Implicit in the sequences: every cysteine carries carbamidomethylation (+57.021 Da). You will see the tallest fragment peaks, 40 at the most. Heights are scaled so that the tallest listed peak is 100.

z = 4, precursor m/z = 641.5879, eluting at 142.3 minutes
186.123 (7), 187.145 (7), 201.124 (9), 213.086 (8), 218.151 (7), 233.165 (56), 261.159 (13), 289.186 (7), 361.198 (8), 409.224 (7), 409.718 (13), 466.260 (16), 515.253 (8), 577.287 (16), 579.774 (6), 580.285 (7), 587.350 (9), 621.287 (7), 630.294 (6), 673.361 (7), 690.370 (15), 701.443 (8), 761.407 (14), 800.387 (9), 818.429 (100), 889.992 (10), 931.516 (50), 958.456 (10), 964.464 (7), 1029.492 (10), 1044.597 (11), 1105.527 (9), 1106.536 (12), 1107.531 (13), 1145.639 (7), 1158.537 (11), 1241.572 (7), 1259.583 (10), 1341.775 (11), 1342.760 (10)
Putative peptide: LFGTQDRLESAAETLLGALCNKR, 0.90
PTMs: only the fixed ones | Bond coverage: 9 of 22 | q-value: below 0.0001 | Protein match: Transcriptional regulator, TetR family (Rmet_4188, Q1LFM1) | Precursor neutral mass: 2562.322 Da
Annotated peaks: {"y4": 577.287, "y5": 690.370, "y6": 761.407, "y9": 1044.597, "y10": 1145.639, "y12²⁺": 673.361, "b2": 261.159, "b7": 818.429, "b7²⁺": 409.718, "b8": 931.516, "b8²⁺": 466.260, "a2": 233.165}

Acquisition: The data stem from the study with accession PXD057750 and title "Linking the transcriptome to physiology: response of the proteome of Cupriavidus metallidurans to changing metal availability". The sample comes from Cupriavidus metallidurans CH34. The proteins underwent trypsin digestion. Which instrument and fragmentation? Orbitrap Exploris 480 and HCD.